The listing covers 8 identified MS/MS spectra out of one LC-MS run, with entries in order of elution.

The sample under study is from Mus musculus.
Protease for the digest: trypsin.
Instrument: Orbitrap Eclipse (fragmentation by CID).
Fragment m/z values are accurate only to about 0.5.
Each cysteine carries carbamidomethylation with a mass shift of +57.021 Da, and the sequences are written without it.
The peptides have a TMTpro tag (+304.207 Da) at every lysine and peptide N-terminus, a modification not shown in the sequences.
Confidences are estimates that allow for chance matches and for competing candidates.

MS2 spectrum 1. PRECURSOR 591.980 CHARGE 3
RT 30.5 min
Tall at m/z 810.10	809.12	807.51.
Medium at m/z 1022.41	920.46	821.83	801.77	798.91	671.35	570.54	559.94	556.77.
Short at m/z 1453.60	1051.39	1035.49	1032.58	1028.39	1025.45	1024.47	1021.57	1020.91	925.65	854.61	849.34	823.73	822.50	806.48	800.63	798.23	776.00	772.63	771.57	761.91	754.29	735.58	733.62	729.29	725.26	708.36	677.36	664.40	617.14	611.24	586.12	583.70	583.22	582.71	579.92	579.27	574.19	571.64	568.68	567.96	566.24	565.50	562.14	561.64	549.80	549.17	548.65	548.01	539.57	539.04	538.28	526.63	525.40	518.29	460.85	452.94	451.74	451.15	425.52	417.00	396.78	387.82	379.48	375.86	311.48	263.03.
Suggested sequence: CREVAENCK
Assignment confidence: probable
Mods: only the fixed ones
Chemical formula: C60[13C]14H126N18[15N]4O23S2
Backbone bonds with an ion: 5 of 8
Peak labels: 920.46 b5 | 725.26 y3 | 525.40 b6^2 | 375.86 b3^2 | 460.85 b5^2 | 451.15 y1 | 611.24 y2

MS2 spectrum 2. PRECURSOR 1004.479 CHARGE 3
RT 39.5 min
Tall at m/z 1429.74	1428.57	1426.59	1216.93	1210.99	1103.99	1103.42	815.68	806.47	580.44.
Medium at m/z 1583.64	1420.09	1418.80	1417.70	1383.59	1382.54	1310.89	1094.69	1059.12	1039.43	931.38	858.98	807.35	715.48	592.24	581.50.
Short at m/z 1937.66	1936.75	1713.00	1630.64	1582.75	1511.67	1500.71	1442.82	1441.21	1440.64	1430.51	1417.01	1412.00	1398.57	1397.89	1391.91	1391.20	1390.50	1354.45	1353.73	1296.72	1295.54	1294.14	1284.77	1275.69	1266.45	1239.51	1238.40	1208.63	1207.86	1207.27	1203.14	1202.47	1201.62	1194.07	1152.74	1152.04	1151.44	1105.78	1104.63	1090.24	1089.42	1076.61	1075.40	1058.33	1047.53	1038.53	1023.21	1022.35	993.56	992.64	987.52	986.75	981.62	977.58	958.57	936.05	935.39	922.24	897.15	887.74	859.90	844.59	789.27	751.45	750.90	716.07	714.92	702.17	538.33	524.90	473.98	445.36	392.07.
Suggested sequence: SAEPTREPGAEAESGSESEPEPGPGPR
Assignment confidence: confident
Mods: only the fixed ones
Chemical formula: C118[13C]7H196N34[15N]2O50
Backbone bonds with an ion: 13 of 26
Peak labels: 1216.93 b21^2 | 1210.99 y24^2 | 806.47 y8 | 580.44 y6 | 1103.99 b19^2 | 815.68 b13^2 | 807.35 y8 M+1 | 1382.54 y14 | 1094.69 b19-H2O^2 | 1418.80 b26^2 | 592.24 b3 | 1383.59 y14 M+1 | 1310.89 y26^2 | 858.98 b14^2 | 581.50 y6 M+1 | 715.48 b11^2 | 1582.75 y16 | 887.74 b15^2 | 1295.54 y13 | 1500.71 b12 | 538.33 b7^2 | 935.39 y9 | 1937.66 y20 M+1 | 1936.75 y20 | 1511.67 y15 | 1151.44 y11 | 392.07 b1 | 1296.72 y13 M+1

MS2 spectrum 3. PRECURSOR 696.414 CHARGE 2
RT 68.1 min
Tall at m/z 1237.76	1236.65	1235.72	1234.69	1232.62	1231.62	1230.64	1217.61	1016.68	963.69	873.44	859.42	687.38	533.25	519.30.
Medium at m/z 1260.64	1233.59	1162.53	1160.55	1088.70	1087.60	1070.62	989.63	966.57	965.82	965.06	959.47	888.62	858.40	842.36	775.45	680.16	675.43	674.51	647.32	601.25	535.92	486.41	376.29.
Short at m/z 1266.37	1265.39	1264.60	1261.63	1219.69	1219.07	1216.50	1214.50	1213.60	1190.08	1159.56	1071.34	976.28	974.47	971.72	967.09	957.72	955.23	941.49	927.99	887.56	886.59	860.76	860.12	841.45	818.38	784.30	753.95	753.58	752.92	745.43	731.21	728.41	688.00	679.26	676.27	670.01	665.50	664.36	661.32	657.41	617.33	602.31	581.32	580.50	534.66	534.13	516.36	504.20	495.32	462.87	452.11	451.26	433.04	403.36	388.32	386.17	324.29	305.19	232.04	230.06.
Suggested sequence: AGTLQLTVER
Assignment confidence: confident
Mods: only the fixed ones
Chemical formula: C54[13C]7H107N15[15N]2O19
Backbone bonds with an ion: 8 of 9
Peak labels: 1016.68 y9 | 687.38 p-H2O^2 | 1217.61 b9 | 775.45 b5 | 888.62 b6 | 376.29 b1 | 989.63 b7 | 647.32 b4 | 959.47 y8 | 1070.62 b8-H2O | 858.40 y7 | 745.43 y6 | 841.45 y7-NH3 | 728.41 y6-NH3 | 971.72 b7-H2O | 617.33 y5

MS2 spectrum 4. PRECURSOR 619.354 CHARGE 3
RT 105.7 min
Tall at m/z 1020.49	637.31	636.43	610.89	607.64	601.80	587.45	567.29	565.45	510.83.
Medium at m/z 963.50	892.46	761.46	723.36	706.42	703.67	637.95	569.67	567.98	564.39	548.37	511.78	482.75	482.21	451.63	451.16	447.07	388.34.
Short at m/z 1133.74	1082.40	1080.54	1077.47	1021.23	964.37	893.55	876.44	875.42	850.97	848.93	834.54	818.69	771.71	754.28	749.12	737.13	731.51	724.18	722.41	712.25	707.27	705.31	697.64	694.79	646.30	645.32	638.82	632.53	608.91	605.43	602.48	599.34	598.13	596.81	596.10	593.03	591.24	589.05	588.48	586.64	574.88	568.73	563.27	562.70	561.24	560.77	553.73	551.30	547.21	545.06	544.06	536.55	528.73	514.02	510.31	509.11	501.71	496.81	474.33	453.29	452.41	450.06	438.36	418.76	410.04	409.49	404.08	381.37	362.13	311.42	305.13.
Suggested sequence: IEDVMAGLSANK
Assignment confidence: confident
Mods: only the fixed ones
Chemical formula: C68[13C]14H140N16[15N]4O25S
Backbone bonds with an ion: 8 of 11
Peak labels: 567.29 b8^2 | 565.45 y2 | 510.83 b7^2 | 601.80 b9-H2O^2 | 637.31 b10-H2O^2 | 610.89 b9^2 | 1020.49 b7 | 636.43 y3 | 482.21 b6^2 | 723.36 y4 | 548.37 y8^2 | 447.07 y6^2 or b5^2 | 963.50 b6 | 892.46 b5 | 451.16 y1 | 761.46 b4 | 706.42 y4-NH3 | 418.76 y5^2 | 707.27 y4-NH3 M+1 | 724.18 y4 M+1 | 964.37 b6 M+1

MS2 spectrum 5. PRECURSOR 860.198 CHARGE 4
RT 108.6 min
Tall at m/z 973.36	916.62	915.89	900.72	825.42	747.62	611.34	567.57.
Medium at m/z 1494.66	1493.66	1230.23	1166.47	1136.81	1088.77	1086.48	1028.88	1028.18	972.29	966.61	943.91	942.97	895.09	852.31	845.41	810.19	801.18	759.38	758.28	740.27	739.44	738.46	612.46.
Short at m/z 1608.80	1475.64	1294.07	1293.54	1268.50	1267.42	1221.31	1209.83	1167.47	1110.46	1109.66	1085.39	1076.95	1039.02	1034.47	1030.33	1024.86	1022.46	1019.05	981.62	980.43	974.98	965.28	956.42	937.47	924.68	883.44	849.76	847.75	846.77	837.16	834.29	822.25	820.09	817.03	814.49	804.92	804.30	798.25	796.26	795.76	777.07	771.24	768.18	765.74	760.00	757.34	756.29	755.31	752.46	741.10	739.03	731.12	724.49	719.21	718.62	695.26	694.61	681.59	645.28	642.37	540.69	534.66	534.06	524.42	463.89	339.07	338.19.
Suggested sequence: GAFNFDKETVINPETGEQIQSWYR
Assignment confidence: confident
Mods: only the fixed ones
Chemical formula: C143[13C]14H235N35[15N]4O47
Backbone bonds with an ion: 12 of 23
Peak labels: 973.36 b12^2 | 915.89 y20^3 or b11^2 | 611.34 y4 | 747.62 y12^2 | 810.19 b9^2 | 1086.48 b14^2 | 739.44 y5 | 1136.81 b15^2 | 1166.47 y9 | 759.38 b8^2 | 740.27 y5 M+1 | 1493.66 y12 | 612.46 y4 M+1 | 1494.66 y12 M+1 | 980.43 y7 | 1109.66 y8 | 524.42 y3 | 981.62 y7 M+1 | 1167.47 y9 M+1 | 338.19 y2 | 956.42 b6

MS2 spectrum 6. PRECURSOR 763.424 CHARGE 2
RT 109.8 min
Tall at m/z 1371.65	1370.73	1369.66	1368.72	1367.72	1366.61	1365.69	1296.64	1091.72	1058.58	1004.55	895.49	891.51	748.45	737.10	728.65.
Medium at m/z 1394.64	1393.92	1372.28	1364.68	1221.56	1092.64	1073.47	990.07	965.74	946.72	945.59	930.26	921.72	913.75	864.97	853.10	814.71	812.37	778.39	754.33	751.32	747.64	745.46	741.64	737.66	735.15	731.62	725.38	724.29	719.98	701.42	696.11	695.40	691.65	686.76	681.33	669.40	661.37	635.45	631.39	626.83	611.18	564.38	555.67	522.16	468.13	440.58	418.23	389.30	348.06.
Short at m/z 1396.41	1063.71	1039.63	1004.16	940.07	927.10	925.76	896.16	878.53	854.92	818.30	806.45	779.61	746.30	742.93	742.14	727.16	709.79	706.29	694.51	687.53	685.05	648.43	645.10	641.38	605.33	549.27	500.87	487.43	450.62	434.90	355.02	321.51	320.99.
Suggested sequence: YYFILSPYR
Assignment confidence: confident
Mods: only the fixed ones
Chemical formula: C70[13C]7H109N13[15N]2O17
Backbone bonds with an ion: 6 of 8
Peak labels: 1058.58 y8 | 891.51 b4 | 1091.72 b6 | 748.45 y6 | 1004.55 b5 | 895.49 y7 | 778.39 b3 | 754.33 p-H2O^2 | 631.39 b2 | 522.16 y4 | 635.45 y5 | 418.23 y3-NH3 | 1092.64 b6 M+1 | 878.53 y7-NH3

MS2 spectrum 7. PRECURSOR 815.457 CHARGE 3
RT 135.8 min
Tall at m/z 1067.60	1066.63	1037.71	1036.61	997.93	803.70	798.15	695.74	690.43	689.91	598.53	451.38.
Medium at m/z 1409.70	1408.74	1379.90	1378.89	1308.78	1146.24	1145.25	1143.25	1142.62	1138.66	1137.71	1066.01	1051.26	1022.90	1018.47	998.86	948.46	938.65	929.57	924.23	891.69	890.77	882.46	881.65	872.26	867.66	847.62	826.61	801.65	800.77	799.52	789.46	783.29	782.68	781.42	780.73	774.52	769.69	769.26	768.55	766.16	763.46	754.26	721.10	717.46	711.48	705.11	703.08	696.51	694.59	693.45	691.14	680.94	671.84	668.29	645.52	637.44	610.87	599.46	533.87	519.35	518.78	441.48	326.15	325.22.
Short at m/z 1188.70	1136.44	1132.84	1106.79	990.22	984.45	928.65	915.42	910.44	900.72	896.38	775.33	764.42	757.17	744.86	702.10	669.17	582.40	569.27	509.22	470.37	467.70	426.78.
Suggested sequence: FANMLGQPGSTPLDLFK
Assignment confidence: confident
Mods: only the fixed ones
Chemical formula: C100[13C]14H180N22[15N]4O30S
Backbone bonds with an ion: 12 of 16
Peak labels: 1066.63 b7 | 689.91 y10^2 | 1067.60 b7 M+1 | 1036.61 y6 | 1037.71 y6 M+1 | 997.93 b16^2 | 451.38 y1 | 598.53 y2 | 924.23 b15^2 | 768.55 b4 | 441.48 b5^2 | 518.78 y6^2 | 694.59 y3-NH3 | 711.48 y3 | 1408.74 b11 | 881.65 b5 | 610.87 b9^2 | 1378.89 y10 | 1409.70 b11 M+1 | 599.46 y2 M+1 | 754.26 y11^2 | 826.61 y4 | 645.52 b10-H2O^2 | 867.66 b14^2 | 637.44 b3 | 1379.90 y10 M+1 | 938.65 b6 | 1137.71 y7 | 782.68 y12^2 | 882.46 b5 M+1

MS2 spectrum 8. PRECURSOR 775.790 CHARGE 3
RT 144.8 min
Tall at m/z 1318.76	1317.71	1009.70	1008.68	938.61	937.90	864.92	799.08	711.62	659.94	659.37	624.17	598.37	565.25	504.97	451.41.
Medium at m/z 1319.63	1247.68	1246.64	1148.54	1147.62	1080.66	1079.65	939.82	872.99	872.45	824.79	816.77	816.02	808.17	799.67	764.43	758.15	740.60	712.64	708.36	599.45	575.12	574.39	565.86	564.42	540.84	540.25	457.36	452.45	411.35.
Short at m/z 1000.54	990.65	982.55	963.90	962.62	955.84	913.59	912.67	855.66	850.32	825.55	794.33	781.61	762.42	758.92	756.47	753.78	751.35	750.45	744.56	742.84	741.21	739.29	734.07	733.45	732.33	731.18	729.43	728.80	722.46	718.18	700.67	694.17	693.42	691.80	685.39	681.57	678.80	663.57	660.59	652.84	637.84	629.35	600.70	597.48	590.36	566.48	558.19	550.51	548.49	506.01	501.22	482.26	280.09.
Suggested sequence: LFQGYSFVAPSILFK
Assignment confidence: confident
Mods: only the fixed ones
Chemical formula: C102[13C]14H175N19[15N]4O26
Backbone bonds with an ion: 10 of 14
Peak labels: 864.92 b13^2 | 598.37 y2 | 624.17 b8^2 | 711.62 y3 | 451.41 y1 | 1008.68 y6 | 1317.71 b9 | 659.37 b9^2 | 504.97 y6^2 | 799.08 b12-H2O^2 | 1318.76 b9 M+1 | 1009.70 y6 M+1 | 937.90 b14^2 | 565.25 b2 or b7-H2O^2 | 808.17 b12^2 or y12-H2O^2 | 599.45 y2 M+1 | 708.36 b10^2 | 1246.64 b8 | 452.45 y1 M+1 | 872.45 y13-NH3^2 or y13-H2O^2 | 1079.65 y7 | 712.64 y3 M+1 | 1147.62 b7 | 913.59 b5 | 750.45 b4 | 1000.54 b6 | 663.57 y9^2 | 982.55 b6-H2O | 990.65 y6-H2O